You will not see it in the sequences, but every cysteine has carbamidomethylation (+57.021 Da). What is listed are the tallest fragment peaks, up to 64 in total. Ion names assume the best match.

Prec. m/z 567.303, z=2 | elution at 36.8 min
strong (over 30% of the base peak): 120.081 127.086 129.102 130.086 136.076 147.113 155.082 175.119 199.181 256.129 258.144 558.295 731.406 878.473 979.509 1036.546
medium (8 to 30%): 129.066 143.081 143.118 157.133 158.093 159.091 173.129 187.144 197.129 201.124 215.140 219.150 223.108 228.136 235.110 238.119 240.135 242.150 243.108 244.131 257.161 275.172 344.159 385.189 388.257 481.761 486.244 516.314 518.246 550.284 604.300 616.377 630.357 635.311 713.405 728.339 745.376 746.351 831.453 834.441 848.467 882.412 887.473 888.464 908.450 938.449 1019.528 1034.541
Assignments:
  147.113 y1 +K
  275.172 y2 +Q
  388.257 y3 +I
  516.314 y4 +Q
  630.357 y5 +N
  731.406 y6 +T
  878.473 y7 +F
  1036.546 y9 +GT
  155.082 b2 +PG
  256.129 b3 +T
  746.351 b7
  129.102 y1-H2O
  130.086 y1-NH3
  257.161 y2-H2O
  258.144 y2-NH3
  238.119 b3-H2O
  385.189 b4-H2O
  728.339 b7-H2O
  127.086 a2
  228.136 a3
  558.295 p-H2O^2+
  242.150 int(QI)
  243.108 int(NQ)
  344.159 int(TNQ)
  120.081 immonium F
Assignment: PGTFTNQIQK [0.99]
PTMs: none
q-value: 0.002
Precursor neutral mass: 1132.591 Da
Termini: one end was not made by the enzyme
Order not shown by the fragments: none

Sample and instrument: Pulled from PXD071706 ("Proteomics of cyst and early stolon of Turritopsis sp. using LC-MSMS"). Recorded for this sample: organism: Turritopsis sp; material: early stolon; treatment: mechanical injury. Cleaved with trypsin. Fragmentation by HCD; spectra measured on LTQ Orbitrap.